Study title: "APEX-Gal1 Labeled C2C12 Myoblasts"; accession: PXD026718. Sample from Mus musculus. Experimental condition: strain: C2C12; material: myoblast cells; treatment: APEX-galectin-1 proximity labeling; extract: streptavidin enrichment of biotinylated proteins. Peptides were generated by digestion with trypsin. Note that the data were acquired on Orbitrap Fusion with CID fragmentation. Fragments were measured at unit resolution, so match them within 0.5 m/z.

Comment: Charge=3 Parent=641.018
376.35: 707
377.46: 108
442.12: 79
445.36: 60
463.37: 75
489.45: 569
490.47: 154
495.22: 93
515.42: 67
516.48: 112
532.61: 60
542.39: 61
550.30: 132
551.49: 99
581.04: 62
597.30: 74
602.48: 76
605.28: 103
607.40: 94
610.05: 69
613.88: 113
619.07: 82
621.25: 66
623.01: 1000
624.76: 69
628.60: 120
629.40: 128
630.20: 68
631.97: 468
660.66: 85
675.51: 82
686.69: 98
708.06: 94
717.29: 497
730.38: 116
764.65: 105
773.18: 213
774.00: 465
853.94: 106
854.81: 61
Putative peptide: DVTFSPATIEEELIK[+229.1629]
Confidence: 99%
Mods: a TMT 6/10/11-plex tag on K15
Monoisotopic mass: 1920.0295 Da
Share of listed intensity explained: 42%
Bonds covered: 6 of 14
Source protein: Mesencephalic astrocyte-derived neurotrophic factor (Manf, Q9CXI5)
Species: Mus musculus
Neutral mass: 1920.032 Da
Assignments:
376.35: 707 [y1]
377.46: 108 [y1 iso1]
442.12: 79 [?]
445.36: 60 [b4-18]
463.37: 75 [b4]
489.45: 569 [y2]
490.47: 154 [y2 iso1]
495.22: 93 [?]
515.42: 67 [?]
516.48: 112 [?]
532.61: 60 [?]
542.39: 61 [?]
550.30: 132 [b5]
551.49: 99 [?]
581.04: 62 [?]
597.30: 74 [?]
602.48: 76 [?]
605.28: 103 [?]
607.40: 94 [?]
610.05: 69 [?]
613.88: 113 [?]
619.07: 82 [?]
621.25: 66 [?]
623.01: 1000 [?]
624.76: 69 [?]
628.60: 120 [?]
629.40: 128 [?]
630.20: 68 [?]
631.97: 468 [?]
660.66: 85 [b12^2]
675.51: 82 [?]
686.69: 98 [y10^2]
708.06: 94 [b13-18^2]
717.29: 497 [b13^2]
730.38: 116 [y11^2]
764.65: 105 [b14-18^2]
773.18: 213 [?]
774.00: 465 [?]
853.94: 106 [y13^2]
854.81: 61 [?]